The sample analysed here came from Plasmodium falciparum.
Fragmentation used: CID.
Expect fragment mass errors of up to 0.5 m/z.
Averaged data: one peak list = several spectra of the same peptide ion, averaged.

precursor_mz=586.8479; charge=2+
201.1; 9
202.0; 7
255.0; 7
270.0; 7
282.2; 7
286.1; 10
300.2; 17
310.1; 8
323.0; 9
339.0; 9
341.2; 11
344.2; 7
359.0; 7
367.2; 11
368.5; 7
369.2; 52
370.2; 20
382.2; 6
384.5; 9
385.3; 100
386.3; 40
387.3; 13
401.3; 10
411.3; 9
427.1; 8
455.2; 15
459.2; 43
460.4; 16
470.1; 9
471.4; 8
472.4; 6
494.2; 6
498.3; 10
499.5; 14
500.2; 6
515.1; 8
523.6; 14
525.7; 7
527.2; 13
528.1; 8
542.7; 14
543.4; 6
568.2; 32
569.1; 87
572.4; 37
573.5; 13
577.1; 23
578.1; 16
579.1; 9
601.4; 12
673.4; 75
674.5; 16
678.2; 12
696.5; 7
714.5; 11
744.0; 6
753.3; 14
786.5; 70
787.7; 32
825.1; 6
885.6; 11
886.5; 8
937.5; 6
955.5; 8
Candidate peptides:
- ESAVLTLGAIAK, probability 99%
Molecular formula: C52H93N13O17
Monoisotopic mass: 1171.6812 Da
Bonds covered: 6 of 11
Order not fixed by the main ion series: E1-A3, G8-I10, A11-K12
Interpreted peaks: y5 = 459.2, y6 +L = 572.4, y7 +T = 673.4, y8 +L = 786.5, y9 +V = 885.6, b5 = 500.2, b6 +T = 601.4, b7 +L = 714.5, b10 +GAI = 955.5, y2-NH3 = 201.1, b3-H2O = 270.0, b4-H2O = 369.2, b7-H2O = 696.5, b8-H2O = 753.3, b10-H2O = 937.5, y5 M+1 = 460.4, y6 M+1 = 573.5, y7 M+1 = 674.5, y9 M+1 = 886.5